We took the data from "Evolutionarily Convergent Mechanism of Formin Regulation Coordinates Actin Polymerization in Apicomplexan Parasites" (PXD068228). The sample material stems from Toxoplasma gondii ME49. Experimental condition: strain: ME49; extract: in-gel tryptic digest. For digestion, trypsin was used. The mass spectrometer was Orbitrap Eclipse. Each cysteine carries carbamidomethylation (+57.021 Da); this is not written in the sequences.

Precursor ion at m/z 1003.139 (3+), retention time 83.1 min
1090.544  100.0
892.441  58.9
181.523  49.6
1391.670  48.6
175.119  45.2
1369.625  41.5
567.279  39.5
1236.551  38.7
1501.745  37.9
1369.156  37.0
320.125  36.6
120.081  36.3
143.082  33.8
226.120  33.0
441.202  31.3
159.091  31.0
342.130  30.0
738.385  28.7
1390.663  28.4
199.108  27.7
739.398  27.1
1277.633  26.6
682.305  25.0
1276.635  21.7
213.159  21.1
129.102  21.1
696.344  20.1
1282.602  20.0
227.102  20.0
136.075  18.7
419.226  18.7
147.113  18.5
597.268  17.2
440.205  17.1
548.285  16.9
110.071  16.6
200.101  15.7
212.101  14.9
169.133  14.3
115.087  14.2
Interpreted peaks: Imm-H = 110.071 | a2 = 115.087 | Imm-F = 120.081 | y1-H2O = 129.102 | b2 = 143.082 | y1 = 147.113 | Imm-W = 159.091 | internal GFD = 320.125 | internal PED = 342.130 | internal PEDV = 441.202 | y5 = 567.279 | y6 = 682.305 | y8 = 892.441 | y10 = 1090.544 | y11 = 1276.635 | y11 iso1 = 1277.633 | y25 2+ = 1369.156 | y13 = 1501.745
Sequence: AAQPEDVVAAESHSNPQWPTPLDTGFDK (probable)
Chemical formula: C132H195N35O46
Backbone bonds with an ion: 9 of 27
Organism: Toxoplasma gondii
Precursor neutral mass: 3006.395 Da
Stretches of unproven order: P4-N15, P16-Q17, P19-T20, P21-L22, T24-D27